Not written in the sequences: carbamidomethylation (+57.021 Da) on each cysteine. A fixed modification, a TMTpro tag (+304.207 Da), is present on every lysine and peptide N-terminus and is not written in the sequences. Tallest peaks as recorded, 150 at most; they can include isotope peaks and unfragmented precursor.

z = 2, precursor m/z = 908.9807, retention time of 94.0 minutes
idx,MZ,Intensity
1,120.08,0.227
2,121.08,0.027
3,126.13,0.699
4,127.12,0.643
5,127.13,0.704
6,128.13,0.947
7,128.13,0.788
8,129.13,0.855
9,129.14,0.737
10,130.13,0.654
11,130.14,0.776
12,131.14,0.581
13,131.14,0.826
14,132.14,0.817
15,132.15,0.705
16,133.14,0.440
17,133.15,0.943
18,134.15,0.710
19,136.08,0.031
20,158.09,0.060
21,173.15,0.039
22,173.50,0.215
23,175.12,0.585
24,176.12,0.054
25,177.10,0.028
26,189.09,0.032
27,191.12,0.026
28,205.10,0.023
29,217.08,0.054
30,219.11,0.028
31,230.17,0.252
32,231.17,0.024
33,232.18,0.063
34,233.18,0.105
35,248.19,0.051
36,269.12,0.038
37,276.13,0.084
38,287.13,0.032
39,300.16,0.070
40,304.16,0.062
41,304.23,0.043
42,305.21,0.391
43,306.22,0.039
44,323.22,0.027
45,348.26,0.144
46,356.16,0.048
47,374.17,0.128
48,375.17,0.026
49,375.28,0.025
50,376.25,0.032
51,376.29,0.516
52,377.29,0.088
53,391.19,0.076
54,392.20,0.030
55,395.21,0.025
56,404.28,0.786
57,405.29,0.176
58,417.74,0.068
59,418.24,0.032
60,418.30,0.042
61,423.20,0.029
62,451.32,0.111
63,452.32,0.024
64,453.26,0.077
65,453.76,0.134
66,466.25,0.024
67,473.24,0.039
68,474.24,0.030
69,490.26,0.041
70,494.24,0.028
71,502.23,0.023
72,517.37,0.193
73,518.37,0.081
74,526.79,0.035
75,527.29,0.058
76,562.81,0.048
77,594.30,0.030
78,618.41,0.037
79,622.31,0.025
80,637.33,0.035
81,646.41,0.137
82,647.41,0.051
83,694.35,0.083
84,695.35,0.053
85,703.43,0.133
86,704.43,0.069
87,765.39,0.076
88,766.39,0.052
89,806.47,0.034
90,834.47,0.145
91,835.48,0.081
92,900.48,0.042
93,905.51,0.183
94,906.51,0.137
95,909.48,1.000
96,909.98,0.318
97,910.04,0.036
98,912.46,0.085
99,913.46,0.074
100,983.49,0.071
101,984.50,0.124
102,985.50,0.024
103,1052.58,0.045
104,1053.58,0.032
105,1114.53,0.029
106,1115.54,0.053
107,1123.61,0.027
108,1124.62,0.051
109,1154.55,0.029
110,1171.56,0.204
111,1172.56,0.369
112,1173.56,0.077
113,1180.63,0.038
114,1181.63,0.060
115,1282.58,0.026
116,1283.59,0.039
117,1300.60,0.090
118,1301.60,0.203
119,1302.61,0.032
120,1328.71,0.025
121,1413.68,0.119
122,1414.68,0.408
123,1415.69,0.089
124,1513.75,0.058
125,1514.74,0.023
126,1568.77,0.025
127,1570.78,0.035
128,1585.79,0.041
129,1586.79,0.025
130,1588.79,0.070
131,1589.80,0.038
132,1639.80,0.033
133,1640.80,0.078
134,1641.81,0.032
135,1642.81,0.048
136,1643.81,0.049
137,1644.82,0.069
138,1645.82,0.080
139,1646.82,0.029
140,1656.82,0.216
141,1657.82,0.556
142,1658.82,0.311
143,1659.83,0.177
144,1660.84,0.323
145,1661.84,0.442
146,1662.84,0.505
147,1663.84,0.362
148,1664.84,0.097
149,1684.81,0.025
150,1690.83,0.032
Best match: VLEGMAFAGFVSER - 99%
Mass error: -2.5 ppm
Backbone bonds with an ion: 13 of 13
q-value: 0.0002
Protein: SET binding factor 1 (Sbf1, M0RAP5)
Neutral mass: 1815.947 Da
What each peak is: 175.12 = y(1) | 304.16 = y(2) | 391.19 = y(3) | 490.26 = y(4) | 637.33 = y(5) | 694.35 = y(6) | 765.39 = y(7) | 912.46 = y(8) | 983.49 = y(9) | 1114.53 = y(10) | 1171.56 = y(11) | 1300.60 = y(12) | 1413.68 = y(13) | 404.28 = b(1) | 517.37 = b(2) | 646.41 = b(3) | 703.43 = b(4) | 834.47 = b(5) | 905.51 = b(6) | 1052.58 = b(7) | 1123.61 = b(8) | 1180.63 = b(9) | 158.09 = y(1)-NH3 | 287.13 = y(2)-NH3 | 374.17 = y(3)-NH3 | 473.24 = y(4)-NH3 | 1282.58 = y(12)-H2O | 376.29 = a(1) | 618.41 = a(3) | 806.47 = a(5) | 177.10 = int(GF-CO) | 189.09 = int(SE-CO) | 191.12 = int(AF-CO) | 205.10 = int(GF) | 217.08 = int(SE) | 219.11 = int(AF) | 276.13 = int(FAG) | 300.16 = int(LEG) | 423.20 = int(FAGF) | 120.08 = Imm-F | 305.21 = whole tag | 126.13 = tag reporter | 127.12 = tag reporter | 127.13 = tag reporter | 128.13 = tag reporter | 128.13 = tag reporter | 129.13 = tag reporter | 129.14 = tag reporter | 130.13 = tag reporter | 130.14 = tag reporter | 131.14 = tag reporter | 131.14 = tag reporter | 132.14 = tag reporter | 132.15 = tag reporter | 133.14 = tag reporter | 133.15 = tag reporter | 134.15 = tag reporter | 121.08 = Imm-F isotope | 176.12 = y(1) isotope | 306.22 = whole tag isotope | 375.17 = y(3)-NH3 isotope | 377.29 = a(1) isotope | 392.20 = y(3) isotope | 405.29 = b(1) isotope | 518.37 = b(2) isotope | 647.41 = b(3) isotope | 695.35 = y(6) isotope | 704.43 = b(4) isotope | 766.39 = y(7) isotope | 835.48 = b(5) isotope | 906.51 = b(6) isotope | 913.46 = y(8) isotope | 1053.58 = b(7) isotope | 1283.59 = y(12)-H2O isotope

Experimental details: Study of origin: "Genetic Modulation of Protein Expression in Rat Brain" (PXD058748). The sample comes from Rattus norvegicus. Sample details: material: whole brain. Cleaved with trypsin. Data were collected with HCD fragmentation on Orbitrap Fusion.